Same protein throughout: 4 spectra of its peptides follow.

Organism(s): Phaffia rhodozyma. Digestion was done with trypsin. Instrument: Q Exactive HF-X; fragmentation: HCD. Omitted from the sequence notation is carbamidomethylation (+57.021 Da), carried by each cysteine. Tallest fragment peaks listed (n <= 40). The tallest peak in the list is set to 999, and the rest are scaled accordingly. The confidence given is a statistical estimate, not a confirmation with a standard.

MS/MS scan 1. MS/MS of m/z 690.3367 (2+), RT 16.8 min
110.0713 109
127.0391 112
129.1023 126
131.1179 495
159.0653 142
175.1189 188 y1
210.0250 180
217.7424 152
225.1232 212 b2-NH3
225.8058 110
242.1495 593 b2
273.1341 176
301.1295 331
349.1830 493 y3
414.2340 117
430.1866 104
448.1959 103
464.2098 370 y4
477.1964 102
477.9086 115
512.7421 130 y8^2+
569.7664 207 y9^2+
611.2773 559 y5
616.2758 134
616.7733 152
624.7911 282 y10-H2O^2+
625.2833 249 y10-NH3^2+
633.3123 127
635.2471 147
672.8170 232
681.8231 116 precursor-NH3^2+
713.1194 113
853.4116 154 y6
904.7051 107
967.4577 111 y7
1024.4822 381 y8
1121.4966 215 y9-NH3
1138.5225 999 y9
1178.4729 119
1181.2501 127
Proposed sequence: LQNGNK[+114.0429]FDSSR (confident, 99%)

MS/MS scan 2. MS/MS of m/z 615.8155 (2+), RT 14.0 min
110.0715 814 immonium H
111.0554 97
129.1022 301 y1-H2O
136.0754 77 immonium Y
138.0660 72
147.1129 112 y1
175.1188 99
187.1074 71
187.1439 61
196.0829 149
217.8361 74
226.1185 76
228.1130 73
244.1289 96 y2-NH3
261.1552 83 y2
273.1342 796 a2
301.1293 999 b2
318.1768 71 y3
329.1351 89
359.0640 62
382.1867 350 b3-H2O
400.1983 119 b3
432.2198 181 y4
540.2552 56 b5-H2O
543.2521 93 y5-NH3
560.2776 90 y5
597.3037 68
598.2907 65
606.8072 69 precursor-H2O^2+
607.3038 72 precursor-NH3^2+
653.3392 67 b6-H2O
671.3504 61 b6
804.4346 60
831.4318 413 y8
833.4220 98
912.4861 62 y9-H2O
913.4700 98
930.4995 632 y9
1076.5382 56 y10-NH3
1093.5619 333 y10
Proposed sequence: HYVGTLQNGNK (confident, 99%)

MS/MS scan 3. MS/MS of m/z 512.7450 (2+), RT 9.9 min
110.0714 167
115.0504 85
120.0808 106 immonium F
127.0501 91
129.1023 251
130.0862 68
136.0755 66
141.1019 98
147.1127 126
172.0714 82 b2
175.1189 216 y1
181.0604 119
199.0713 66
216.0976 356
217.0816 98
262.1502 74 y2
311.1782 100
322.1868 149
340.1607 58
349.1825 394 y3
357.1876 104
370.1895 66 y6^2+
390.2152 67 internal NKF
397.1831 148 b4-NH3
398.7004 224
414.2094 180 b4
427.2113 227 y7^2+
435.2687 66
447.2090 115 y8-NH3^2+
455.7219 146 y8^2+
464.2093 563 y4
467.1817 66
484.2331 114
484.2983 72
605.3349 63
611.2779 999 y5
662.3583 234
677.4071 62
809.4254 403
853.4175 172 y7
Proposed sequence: NGNKFDSSR (confident, 99%)

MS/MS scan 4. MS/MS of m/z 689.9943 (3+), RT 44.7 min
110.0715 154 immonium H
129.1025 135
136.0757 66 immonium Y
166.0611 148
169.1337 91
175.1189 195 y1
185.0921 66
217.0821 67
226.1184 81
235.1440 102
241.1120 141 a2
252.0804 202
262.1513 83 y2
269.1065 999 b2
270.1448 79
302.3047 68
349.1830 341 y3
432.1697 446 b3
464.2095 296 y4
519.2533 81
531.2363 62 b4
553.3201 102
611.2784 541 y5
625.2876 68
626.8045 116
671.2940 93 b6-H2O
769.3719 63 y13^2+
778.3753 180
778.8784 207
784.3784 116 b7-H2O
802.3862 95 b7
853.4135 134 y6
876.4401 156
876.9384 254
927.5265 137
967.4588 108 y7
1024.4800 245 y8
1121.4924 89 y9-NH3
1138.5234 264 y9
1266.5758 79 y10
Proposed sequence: MHYVGTLQNGNK[+114.0429]FDSSR (confident, 99%)

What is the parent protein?
peptidylprolyl isomerase (A0A0F7SY40).

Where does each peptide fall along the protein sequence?
MHYVGTLQNGNKFDSSR (52-68), HYVGTLQNGNK (53-63), LQNGNKFDSSR (58-68), NGNKFDSSR (60-68).

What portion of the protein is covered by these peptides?
The coverage comes to 17 of 1191 residues, or 1%.